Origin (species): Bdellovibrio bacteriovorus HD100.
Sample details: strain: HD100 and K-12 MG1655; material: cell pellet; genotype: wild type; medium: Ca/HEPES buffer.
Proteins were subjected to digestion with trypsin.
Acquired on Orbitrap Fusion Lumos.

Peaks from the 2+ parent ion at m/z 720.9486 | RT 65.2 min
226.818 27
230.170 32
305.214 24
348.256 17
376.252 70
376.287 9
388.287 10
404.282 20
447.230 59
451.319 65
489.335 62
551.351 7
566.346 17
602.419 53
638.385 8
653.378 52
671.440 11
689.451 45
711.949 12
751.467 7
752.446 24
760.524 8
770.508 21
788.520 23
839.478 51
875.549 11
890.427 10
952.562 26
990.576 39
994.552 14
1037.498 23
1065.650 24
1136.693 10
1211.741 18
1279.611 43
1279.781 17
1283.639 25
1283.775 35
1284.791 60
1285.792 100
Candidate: [TMTpro]-ALLSVSDK[TMTpro] (confident, 99%)
Mods: a TMTpro tag on the N-terminus and a TMTpro tag on K8 | Mass error: -1.3 ppm | Share of listed intensity explained: 55% | Backbone bonds with an ion: 7 of 7 | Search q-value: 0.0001 | Species: Bdellovibrio bacteriovorus | Order not fixed by the main ion series: none
Labelled peaks: y1 (451.319) | y2 (566.346) | y3 (653.378) | y4 (752.446) | y5 (839.478) | y6 (952.562) | y7 (1065.650) | b1 (376.252) | b2 (489.335) | b3 (602.419) | b4 (689.451) | b5 (788.520) | b6 (875.549) | b7 (990.576) | b4-18 (671.440) | b5-18 (770.508) | a1 (348.256) | a5 (760.524) | precursor-18^2 (711.949) | whole tag (305.214)
Apparently also in the isolation window: [TMTpro]-VFSLAGDASNR (2+), giving y4 (447.230) | b2 (551.351) | b3 (638.385) | b4 (751.467) | y9 (890.427) | b7 (994.552) | y10 (1037.498)